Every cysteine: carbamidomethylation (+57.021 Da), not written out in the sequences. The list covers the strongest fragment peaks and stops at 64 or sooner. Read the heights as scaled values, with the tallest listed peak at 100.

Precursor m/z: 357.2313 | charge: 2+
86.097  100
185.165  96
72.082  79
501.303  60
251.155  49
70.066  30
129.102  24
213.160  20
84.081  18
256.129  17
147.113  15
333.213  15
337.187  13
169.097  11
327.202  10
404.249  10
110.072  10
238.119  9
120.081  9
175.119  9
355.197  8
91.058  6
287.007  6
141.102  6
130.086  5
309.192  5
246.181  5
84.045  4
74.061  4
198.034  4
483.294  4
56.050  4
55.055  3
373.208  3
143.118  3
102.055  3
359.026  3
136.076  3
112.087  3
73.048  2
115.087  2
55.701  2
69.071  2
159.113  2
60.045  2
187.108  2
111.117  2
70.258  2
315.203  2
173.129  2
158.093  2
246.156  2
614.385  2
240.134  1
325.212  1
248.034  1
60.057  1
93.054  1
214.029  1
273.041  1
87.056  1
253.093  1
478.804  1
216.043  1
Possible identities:
  VLPASVK	0.99
Mods: none
Formula: C33H60N8O9
Theoretical neutral mass: 712.4483 Da
Cleavages seen: 6 of 6
Neutral mass: 712.448 Da
Residues whose order the peaks leave open: none
Explained peaks: 147.113 = y(1); 246.181 = y(2); 333.213 = y(3); 404.249 = y(4); 501.303 = y(5); 251.155 = y(5)++; 614.385 = y(6); 213.160 = b(2); 129.102 = y(1)-H2O; 130.086 = y(1)-NH3; 315.203 = y(3)-H2O; 483.294 = y(5)-H2O; 185.165 = a(2); 141.102 = int PA-CO; 159.113 = int SV-CO; 169.097 = int PA; 187.108 = int SV; 238.119 = int PAS-H2O; 256.129 = int PAS; 355.197 = int PASV; 60.045 = imm S; 70.066 = imm P; 72.082 = imm V; 84.081 = imm K-NH3; 86.097 = imm L/I

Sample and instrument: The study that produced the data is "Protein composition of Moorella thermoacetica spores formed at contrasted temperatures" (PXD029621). Organism(s): Moorella thermoacetica ATCC 39073. Sample details: strain: ATCC 39073; material: spores; treatment: sporulation at 55 °C; medium: meat liver agar; extract: total spore protein extract. Digestion was done with trypsin. Spectra from Exactive Plus, fragmentation method HCD.